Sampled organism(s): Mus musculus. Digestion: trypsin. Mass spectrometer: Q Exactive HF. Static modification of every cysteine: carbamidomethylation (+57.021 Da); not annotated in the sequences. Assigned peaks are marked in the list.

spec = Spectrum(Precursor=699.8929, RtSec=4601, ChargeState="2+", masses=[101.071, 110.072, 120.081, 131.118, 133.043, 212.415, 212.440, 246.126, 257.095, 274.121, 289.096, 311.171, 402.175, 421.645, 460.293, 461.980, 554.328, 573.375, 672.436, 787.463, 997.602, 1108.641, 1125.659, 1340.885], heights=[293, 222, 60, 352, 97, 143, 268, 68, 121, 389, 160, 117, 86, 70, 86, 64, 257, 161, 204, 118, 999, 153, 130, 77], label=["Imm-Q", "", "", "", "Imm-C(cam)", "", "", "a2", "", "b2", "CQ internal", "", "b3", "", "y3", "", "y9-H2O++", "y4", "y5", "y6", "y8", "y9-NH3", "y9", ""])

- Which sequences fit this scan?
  {"LCQPLDVLK(prop)TR": 0.90}